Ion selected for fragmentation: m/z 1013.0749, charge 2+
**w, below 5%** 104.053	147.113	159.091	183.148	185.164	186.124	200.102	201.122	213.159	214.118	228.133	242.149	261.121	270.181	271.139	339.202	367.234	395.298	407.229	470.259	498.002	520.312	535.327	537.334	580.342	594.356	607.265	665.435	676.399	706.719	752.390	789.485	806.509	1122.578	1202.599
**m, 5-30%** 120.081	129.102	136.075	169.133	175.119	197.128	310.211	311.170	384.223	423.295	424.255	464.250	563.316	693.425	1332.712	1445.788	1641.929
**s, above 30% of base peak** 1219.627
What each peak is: y1 at 175.119; y6 at 752.390; y10 at 1122.578; y11 at 1219.627; y12 at 1332.712; y13 at 1445.788; y15 at 1641.929; b3 at 270.181; b4 at 384.223; b6 at 580.342; b7 at 693.425; b8 at 806.509; y11-NH3 at 1202.599; b5-NH3 at 464.250; b6-NH3 at 563.316; b7-NH3 at 676.399; b8-NH3 at 789.485; a7 at 665.435; int PV-CO at 169.133; int VL-CO at 185.164; int VN-CO at 186.124; int PV at 197.128; int SL at 201.122; int VL at 213.159; int VN at 214.118; int GVN at 271.139; int PVL at 310.211; int VNP at 311.170; int LPAG at 339.202; int PVLL at 423.295; int NPVL at 424.255; imm. F at 120.081
Peptide call: LGVNPVLLPAGEIFTSLER (0.85)
Modifications: none
Monoisotopic mass: 2024.1306 Da
Precursor mass error: +2.3 ppm
Precursor neutral mass: 2024.135 Da
Order not shown by the fragments: L1-V3, P5-V6, A10-I13, F14-E18

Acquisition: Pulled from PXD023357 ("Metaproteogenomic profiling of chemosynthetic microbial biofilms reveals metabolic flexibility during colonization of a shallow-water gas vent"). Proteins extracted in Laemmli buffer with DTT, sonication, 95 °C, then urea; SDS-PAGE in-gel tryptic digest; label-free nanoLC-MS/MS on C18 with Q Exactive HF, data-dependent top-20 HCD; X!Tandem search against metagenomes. The sample: organism: microbial mat metagenome (Epsilon- and Gammaproteobacteria); material: filamentous microbial biofilm; setting: shallow-water marine gas vent, about 3 m depth; extract: total protein, Laemmli buffer and urea, in-gel trypsin digest; method: label-free nanoLC-MS/MS, C18, Q Exactive HF, data-dependent acquisition. Proteolytic enzyme: trypsin.